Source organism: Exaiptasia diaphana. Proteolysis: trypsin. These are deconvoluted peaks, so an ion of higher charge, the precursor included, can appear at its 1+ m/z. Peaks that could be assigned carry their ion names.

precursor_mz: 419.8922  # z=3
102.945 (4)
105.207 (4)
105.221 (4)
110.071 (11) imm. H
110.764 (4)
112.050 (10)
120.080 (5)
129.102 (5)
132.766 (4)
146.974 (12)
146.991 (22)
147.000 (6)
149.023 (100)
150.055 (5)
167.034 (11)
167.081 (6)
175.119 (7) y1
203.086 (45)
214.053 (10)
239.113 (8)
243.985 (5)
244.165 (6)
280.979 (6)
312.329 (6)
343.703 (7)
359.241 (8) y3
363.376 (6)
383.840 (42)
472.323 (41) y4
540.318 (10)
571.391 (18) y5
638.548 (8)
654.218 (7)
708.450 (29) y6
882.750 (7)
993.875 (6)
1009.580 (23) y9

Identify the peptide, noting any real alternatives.
* TM[Oxidation]ATEHVILAR	0.99

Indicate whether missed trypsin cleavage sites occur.
None present.

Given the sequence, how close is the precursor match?
The m/z should be 419.8922 in theory, so the error is +0.1 ppm.

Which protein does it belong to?
Uncharacterized protein (A0A913X305), residues 49 to 59.